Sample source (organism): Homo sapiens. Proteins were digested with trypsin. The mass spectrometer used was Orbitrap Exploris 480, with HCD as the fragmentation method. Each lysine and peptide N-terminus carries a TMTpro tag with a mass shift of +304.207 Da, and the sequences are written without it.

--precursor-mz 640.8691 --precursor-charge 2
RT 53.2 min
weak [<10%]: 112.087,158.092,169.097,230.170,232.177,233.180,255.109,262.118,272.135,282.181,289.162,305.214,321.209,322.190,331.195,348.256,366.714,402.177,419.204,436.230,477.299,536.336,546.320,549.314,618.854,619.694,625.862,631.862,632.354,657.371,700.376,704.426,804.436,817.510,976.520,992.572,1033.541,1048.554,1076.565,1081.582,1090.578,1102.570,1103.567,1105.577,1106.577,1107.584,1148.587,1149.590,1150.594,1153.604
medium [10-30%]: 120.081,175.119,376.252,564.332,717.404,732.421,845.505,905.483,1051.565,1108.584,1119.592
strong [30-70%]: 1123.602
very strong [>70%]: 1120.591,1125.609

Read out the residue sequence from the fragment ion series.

Precursor record: m/z 640.8691 | charge 2+ | neutral mass 1279.724 Da.

y series, read from the C-terminus, starting from water plus a proton (19.018):
y1 175.119: +156.101 = R
y2 289.162: +114.043 = N
y3 436.230: +147.068 = F
y4 549.314: +113.084 = L/I
y6 717.404: +168.090 = possibly A + P (order not shown)
y7 804.436: +87.032 = S
y8 905.483: +101.047 = T
Last y -> MH+ (whole peptide): 375.25 = A with the terminal +304.21

b ladder as read from the N-terminus, with a proton (1.007) as the base:
b1 376.252: +375.245 = A with the terminal +304.21
b2 477.299: +101.047 = T
b3 564.332: +87.033 = S
b5 732.421: +168.089 = possibly A + P (order not shown)
b6 845.505: +113.084 = L/I
b7 992.572: +147.067 = F
Beyond the last b ion, up to the whole peptide (MH+, less water): 270.15 = possibly N + R (order not shown)

From these steps alone: ATS<gap 168.089>LFNR. L is written for L/I.

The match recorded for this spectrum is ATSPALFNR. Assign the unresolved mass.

- PA: calculated 168.090, observed 168.089
Total: 1279.721 Da calculated, 1279.724 Da from the precursor.

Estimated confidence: very high
Fragment annotation:
112.087	Imm-R-NH3
120.081	Imm-F
158.092	y1-NH3
175.119	y1
272.135	y2-NH3
282.181	internal PAL
289.162	y2
305.214	whole tag
348.256	a1
376.252	b1
419.204	y3-NH3
436.230	y3
477.299	b2
536.336	a3
546.320	b3-H2O
549.314	y4
564.332	b3
631.862	p-H2O++
632.354	p-NH3++
700.376	y6-NH3
704.426	a5
717.404	y6
732.421	b5
804.436	y7
817.510	a6
845.505	b6
905.483	y8
992.572	b7